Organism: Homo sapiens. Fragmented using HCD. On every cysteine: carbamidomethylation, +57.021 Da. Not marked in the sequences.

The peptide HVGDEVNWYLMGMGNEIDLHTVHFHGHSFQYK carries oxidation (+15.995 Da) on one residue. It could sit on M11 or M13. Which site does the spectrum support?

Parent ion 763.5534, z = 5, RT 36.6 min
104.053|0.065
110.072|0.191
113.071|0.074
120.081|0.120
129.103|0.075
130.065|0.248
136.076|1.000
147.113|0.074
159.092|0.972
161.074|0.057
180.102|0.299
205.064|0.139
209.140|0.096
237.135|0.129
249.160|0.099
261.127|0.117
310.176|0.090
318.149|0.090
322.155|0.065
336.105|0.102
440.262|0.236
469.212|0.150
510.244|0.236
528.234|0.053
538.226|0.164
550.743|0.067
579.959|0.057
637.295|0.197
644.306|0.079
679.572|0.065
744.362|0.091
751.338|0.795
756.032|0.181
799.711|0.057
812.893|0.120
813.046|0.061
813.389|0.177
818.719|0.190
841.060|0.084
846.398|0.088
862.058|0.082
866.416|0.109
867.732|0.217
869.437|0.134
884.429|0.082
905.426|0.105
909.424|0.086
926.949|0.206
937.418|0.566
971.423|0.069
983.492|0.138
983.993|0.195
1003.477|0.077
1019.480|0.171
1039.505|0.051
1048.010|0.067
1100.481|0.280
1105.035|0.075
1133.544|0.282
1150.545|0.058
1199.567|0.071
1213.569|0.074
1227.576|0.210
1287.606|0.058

The modification is on M11: HVGDEVNWYLM[Oxidation]GMGNEIDLHTVHFHGHSFQYK. The ion evidence from y20³⁺ at 799.711, y21³⁺ at 818.719 and y21²⁺ at 1227.576 matches a modified M11 and not a modification on M13.

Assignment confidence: fairly confident, 90%
Next best: HVGDEVNWYLMGM[Oxidation]GNEIDLHTVHFHGHSFQYK, doubtful, 5%
Marked peaks under the best match: 104.053 Imm-M, 110.072 Imm-H, 120.081 Imm-F, 129.103 y1-H2O, 136.076 Imm-Y, 147.113 y1, 159.092 Imm-W, 205.064 M[Oxidation]G internal, 209.140 a2, 237.135 b2, 261.127 LM[Oxidation] internal, 310.176 y2, 318.149 LM[Oxidation]G internal, 336.105 M[Oxidation]GM internal, 469.212 b8²⁺, 538.226 b5, 550.743 b9²⁺, 579.959 y14³⁺, 637.295 b6, 644.306 y10²⁺, 744.362 y12²⁺, 751.338 b7, 756.032 y19³⁺, 799.711 y20³⁺, 812.893 y13²⁺, 813.389 y13²⁺+i, 818.719 y21³⁺, 866.416 y7, 867.732 y22³⁺, 869.437 y14²⁺, 905.426 y23³⁺, 909.424 a8, 926.949 y15²⁺, 937.418 b8, 983.492 y16²⁺, 983.993 y16²⁺+i, 1003.477 y8, 1039.505 y17-NH3²⁺, 1048.010 y17²⁺, 1100.481 b9, 1105.035 y18²⁺, 1133.544 y19²⁺, 1150.545 y9, 1213.569 b10, 1227.576 y21²⁺, 1287.606 y10